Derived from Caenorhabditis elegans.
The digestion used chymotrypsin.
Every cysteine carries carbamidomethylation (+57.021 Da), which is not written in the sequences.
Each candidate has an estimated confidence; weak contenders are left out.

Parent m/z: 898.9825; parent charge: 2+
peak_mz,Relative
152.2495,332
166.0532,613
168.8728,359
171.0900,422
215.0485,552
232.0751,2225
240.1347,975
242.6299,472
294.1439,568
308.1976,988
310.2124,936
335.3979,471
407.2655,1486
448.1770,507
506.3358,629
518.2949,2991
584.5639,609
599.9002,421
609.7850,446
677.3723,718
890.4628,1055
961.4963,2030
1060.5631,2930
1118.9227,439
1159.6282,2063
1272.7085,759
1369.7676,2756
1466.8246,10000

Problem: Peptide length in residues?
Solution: Residue count: 17.

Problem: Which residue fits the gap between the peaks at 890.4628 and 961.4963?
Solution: The peaks are 71.0335 apart, matching alanine (A) with residue mass 71.0371.

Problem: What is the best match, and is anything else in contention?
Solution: ACVPPLVVASGIDERTL
Certainty: 0.99

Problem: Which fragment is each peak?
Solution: 232.0751 b2, 308.1976 int. PPL, 310.2124 int. PLV, 407.2655 int. VPPL, 506.3358 int. PPLVV, 518.2949 y4, 890.4628 y8, 961.4963 y9, 1060.5631 y10, 1159.6282 y11, 1272.7085 y12, 1369.7676 y13, 1466.8246 y14

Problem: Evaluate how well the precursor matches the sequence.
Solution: m/z (calc) = 898.9824; error = +0.1 ppm.

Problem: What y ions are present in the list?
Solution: y4, y8, y9, y10, y11, y12, y13 and y14.

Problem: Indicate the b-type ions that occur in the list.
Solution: b2.

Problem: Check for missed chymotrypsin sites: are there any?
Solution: 1, C-terminal to L6.